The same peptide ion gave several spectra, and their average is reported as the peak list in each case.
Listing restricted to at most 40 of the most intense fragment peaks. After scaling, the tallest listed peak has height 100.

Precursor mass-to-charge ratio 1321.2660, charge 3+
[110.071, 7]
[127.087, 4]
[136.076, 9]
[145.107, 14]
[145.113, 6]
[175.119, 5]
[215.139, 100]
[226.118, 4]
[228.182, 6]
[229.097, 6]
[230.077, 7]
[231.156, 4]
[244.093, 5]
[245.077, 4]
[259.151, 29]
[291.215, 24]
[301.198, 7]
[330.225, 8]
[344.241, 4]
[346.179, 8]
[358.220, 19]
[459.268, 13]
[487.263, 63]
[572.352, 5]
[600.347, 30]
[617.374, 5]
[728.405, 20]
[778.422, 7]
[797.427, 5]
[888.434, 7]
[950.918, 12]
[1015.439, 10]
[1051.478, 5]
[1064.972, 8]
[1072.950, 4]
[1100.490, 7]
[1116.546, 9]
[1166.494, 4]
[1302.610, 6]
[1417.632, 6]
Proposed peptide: (itraq4)-NVELQC(cam)LDADDAK(itraq4)ATFDEEEGRDEYDEVAMPV
P(correct): 0.90
Mods: an iTRAQ 4-plex tag on the N-terminus, carbamidomethylation on C6 and an iTRAQ 4-plex tag on K13 | Formula: C161[13C]6H257N41[15N]2O64S2 | Share of listed intensity explained: 72%
Ions assigned:
[110.071, 7] unknown
[127.087, 4] unknown
[136.076, 9] imm Y
[145.107, 14] tag ion
[145.113, 6] unknown
[175.119, 5] unknown
[215.139, 100] y(2)
[226.118, 4] unknown
[228.182, 6] unknown
[229.097, 6] internal MP
[230.077, 7] unknown
[231.156, 4] a(1)
[244.093, 5] unknown
[245.077, 4] internal DE
[259.151, 29] b(1)
[291.215, 24] unknown
[301.198, 7] unknown
[330.225, 8] a(2)
[344.241, 4] internal AK(itraq4)
[346.179, 8] y(3)
[358.220, 19] b(2)
[459.268, 13] a(3)
[487.263, 63] b(3)
[572.352, 5] a(4)
[600.347, 30] b(4)
[617.374, 5] unknown
[728.405, 20] b(5)
[778.422, 7] unknown
[797.427, 5] unknown
[888.434, 7] b(6)
[950.918, 12] unknown
[1015.439, 10] unknown
[1051.478, 5] unknown
[1064.972, 8] unknown
[1072.950, 4] unknown
[1100.490, 7] unknown
[1116.546, 9] b(8)
[1166.494, 4] unknown
[1302.610, 6] b(10)
[1417.632, 6] b(11)

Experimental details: Organism: Plasmodium falciparum. Fragmentation by HCD.